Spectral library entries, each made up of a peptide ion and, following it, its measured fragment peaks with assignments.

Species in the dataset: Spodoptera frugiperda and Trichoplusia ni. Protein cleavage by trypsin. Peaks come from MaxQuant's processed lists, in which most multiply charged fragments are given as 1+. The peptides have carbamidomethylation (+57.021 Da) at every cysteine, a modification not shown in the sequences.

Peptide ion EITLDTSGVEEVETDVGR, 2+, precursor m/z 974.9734
160.4530  102
172.6858  114
178.2107  379
187.1446  166
215.1389  457 (a2)
232.1381  176 (y2)
326.1714  271 (b3-H2O)
330.1656  200 (int TLD)
331.2093  197 (y3)
340.1505  143
348.6182  150
409.2152  145
498.3328  157
585.9626  144
676.3268  171 (y6)
732.5859  156
799.3516  146
904.4248  243 (y8)
1033.4814  896 (y9)
1062.5150  144
1132.5273  161
1189.5747  532 (y11)
1276.6062  776 (y12)
1377.6562  760 (y13)
1492.6788  1000 (y14)
Match confidence: confident

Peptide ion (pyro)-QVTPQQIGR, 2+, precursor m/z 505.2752
129.1024  64
147.1124  56
149.0452  194
151.0418  58
157.0973  66
167.0555  107
178.2316  67
183.0553  63
200.1399  42
205.1008  86
221.0840  43
226.1188  90
232.1410  131 (y2)
233.0948  41
281.0499  155
283.0481  122
299.0611  522
301.0599  435
312.1566  66 (b3)
346.9741  139
354.1783  73 (int PQQ)
359.0293  69
361.0262  113
400.2265  53 (y7 2+)
400.9861  75
415.0370  96
417.0342  379
418.9966  100
425.2441  53
457.2451  115
473.2841  164 (y4)
479.2482  79
592.3273  58
601.3427  101 (y5)
681.3672  125 (y6-NH3)
698.3947  1000 (y6)
752.4270  41
776.4493  134
783.4594  100
816.4295  50
Match confidence: confident

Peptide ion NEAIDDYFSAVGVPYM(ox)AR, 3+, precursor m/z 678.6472
120.0809  182 (immonium F)
129.1024  16
136.0757  115 (immonium Y)
138.9775  16
142.8979  19
147.1125  21
178.2364  112
187.3751  22
198.0861  23
199.0720  29
216.0972  46 (a2)
244.0929  223 (b2)
315.1314  138 (b3)
405.7808  22
428.2158  42 (b4)
435.1629  23
464.8267  25
501.4092  23
519.2129  88
556.2589  30 (y4)
572.2798  29
589.3115  528 (y5-CH4SO)
644.4191  25
653.3081  1000 (y5)
658.2642  37 (b6)
688.3724  42
745.3994  422 (y7-CH4SO)
752.3844  33 (y6)
757.4819  33
809.3969  417 (y7)
821.3305  137 (b7)
844.4712  44 (y8-CH4SO)
908.4666  89 (y8)
915.5046  26 (y9-CH4SO)
979.5076  28 (y9)
1037.4283  73 (b9-H2O)
1234.6046  30
1989.9641  86
Match confidence: confident

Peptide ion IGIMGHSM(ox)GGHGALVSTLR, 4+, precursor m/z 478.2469
120.0807  128
136.0758  45
143.1182  304 (a2)
158.0998  120
171.1131  150 (b2)
171.1494  92
175.1190  152 (y1)
195.0881  47 (int GH)
203.1215  395
231.1172  123
310.1770  97
356.6775  96
447.2354  115
476.2842  330 (y4)
499.5877  54
519.2690  56
519.7175  117
555.2400  121
575.3550  170 (y5)
578.3019  58
599.6388  205 (y18 3+)
600.3098  54
611.7822  107 (b13 2+)
641.2717  122
651.3356  189 (y13 2+)
677.3272  45
678.3351  55 (b7-H2O)
687.8723  94
688.4376  171 (y6)
740.3425  248
754.3569  52
756.3766  46
759.4741  119 (y7)
816.4984  331 (y8)
828.4391  1000
1431.7450  93 (y15-CH4SO)
1438.7288  168 (y14)
1495.7504  260 (y15)
1562.7955  192 (y16-CH4SO)
1626.7852  535 (y16)
Match confidence: fairly confident
Alternatives: IGIM(ox)GHSMGGHGALVSTLR, doubtful

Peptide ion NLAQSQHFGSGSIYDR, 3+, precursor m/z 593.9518
155.1182  84
175.1193  121 (y1)
183.1131  120
200.1038  74 (int AQ)
200.1397  643 (a2)
228.1346  226 (b2)
239.0953  72
285.0088  94
299.0620  103
299.1725  93 (b3)
355.0692  522
436.1905  34
453.2109  91 (y3)
464.1915  32
524.2574  46
552.2545  99
566.2954  38 (y4)
699.3222  70
710.3478  120 (y6)
797.3802  124 (y7)
833.4136  37
838.3991  108
854.4019  657 (y8)
1001.4706  650 (y9)
1003.4654  46
1138.5288  599 (y10)
1248.5704  135 (y11-H2O)
1266.5852  40 (y11)
1335.6042  47 (y12-H2O)
1353.6202  346 (y12)
1378.6010  44
1446.6464  68
1464.6573  486 (y13-NH3)
1481.6836  149 (y13)
1517.6865  75
1534.7104  119 (y14-H2O)
1552.7163  1000 (y14)
1562.7043  68
1658.7761  44
1676.7800  157
Match confidence: confident

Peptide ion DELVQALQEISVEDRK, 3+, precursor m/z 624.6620
181.0606  57
185.1649  133 (int LV-CO)
197.1300  42
199.0713  43
200.1032  55 (int QA)
213.1598  40 (int LV)
217.0822  453 (a2)
228.1348  140 (int VQ)
239.0942  51
242.1498  51 (int LQ)
245.0771  1000 (b2)
299.1721  183 (int VQA)
303.2137  93 (y2)
313.1877  101 (int QAL)
341.2191  45 (int LVQ)
358.1617  429 (b3)
371.1951  44 (int LQE)
384.2634  36
412.2587  106 (int LVQA)
457.2350  54 (b4)
493.3156  46
511.3343  57
547.2865  134 (y4)
552.2834  57 (y9 2+)
553.2587  39
635.3228  37
646.3506  101 (y5)
699.3811  181 (y12-H2O 2+)
733.3837  726 (y6)
846.4682  491 (y7)
975.5115  665 (y8)
1085.5529  80 (y9-H2O)
1103.5730  656 (y9)
1216.6617  287 (y10)
1287.6754  189
1287.6963  359 (y11)
1398.7346  590 (y12-NH3)
1415.7476  491 (y12)
1514.8223  536 (y13)
1627.9139  250 (y14)
Match confidence: confident